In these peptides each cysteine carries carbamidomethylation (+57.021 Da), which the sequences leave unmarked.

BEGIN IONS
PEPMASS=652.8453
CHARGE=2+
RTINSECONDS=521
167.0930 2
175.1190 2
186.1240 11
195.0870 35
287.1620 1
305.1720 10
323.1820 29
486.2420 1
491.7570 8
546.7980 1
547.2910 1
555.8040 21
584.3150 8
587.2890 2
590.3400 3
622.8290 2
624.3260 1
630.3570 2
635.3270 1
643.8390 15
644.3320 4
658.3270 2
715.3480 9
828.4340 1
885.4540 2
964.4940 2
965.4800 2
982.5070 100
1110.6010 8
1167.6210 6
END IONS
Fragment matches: 175.1190: y1 +R | 486.2420: y4 +HSS | 587.2890: y5 +T | 658.3270: y6 +A | 715.3480: y7 +G | 828.4340: y8 +I | 885.4540: y9 +G | 982.5070: y10 +P | 491.7570: y10^2 | 1110.6010: y11 +K | 555.8040: y11^2 | 1167.6210: y12 +G | 584.3150: y12^2 | 195.0870: b2 +HG | 323.1820: b3 +K | 590.3400: b6 +PGI | 964.4940: y10-18 | 965.4800: y10-17 | 546.7980: y11-18^2 | 547.2910: y11-17^2 | 305.1720: b3-18 | 287.1620: b6-17^2 | 167.0930: a2 | 643.8390: p-18^2 | 644.3320: p-17^2 | 186.1240: internal GK
Leading candidate: HGKPGIGATHSSR
Chance of being right: 99%
Molecular formula: C54H89N21O17
Error: +1.2 ppm
Share of listed intensity explained: 98%
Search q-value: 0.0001
Source protein: Ribosomal protein RPS15 (TGRH88_024580, A0A7J6K8A0)
Protein positions: 133-145
Protein's organism: Toxoplasma gondii
Measured neutral mass: 1303.676 Da

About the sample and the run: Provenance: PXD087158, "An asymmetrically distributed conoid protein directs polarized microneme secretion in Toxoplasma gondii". The sample was taken from Toxoplasma gondii ME49. Recorded for this sample: extract: streptavidin enrichment of biotinylated proteins, in-gel tryptic digest. The proteins underwent trypsin digestion.